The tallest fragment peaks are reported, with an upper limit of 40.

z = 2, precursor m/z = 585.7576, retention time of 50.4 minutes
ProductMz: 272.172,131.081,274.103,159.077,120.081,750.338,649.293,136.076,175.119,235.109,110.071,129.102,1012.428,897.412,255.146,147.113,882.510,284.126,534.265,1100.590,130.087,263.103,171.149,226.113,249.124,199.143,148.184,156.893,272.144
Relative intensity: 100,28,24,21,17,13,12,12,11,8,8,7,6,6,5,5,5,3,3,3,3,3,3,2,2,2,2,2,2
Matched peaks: 120.08 (imm(F)), 131.08 (a2), 159.08 (b2), 175.12 (y1), 235.11 (int. DF-CO), 249.12 (int. FT), 255.15 (y2-NH3), 263.10 (int. DF), 272.17 (y2), 274.10 (b3), 534.27 (y4), 649.29 (y5), 750.34 (y6), 897.41 (y7), 1012.43 (y8)
Sequence: SADFTN(deam)FDPR
How sure: confident, 99%
Mods: deamidation on N6
Molecular formula: C51H71N13O19
Matched intensity: 81%
Backbone bonds with an ion: 7 of 9
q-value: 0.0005
Source protein: Carbonic anhydrase 2 (CA2, P00918)
Organism: Homo sapiens
Neutral mass: 1169.501 Da
Order not fixed by the main ion series: S1-A2, F7-D8

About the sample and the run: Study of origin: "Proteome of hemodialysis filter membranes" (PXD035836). The specimen is from Homo sapiens. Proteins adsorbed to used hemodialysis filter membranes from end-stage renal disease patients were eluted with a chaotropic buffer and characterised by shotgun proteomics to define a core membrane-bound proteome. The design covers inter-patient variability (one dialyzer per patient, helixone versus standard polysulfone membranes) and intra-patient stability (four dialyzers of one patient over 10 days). The peptides result from digestion with trypsin. For these spectra the fragmentation method was HCD.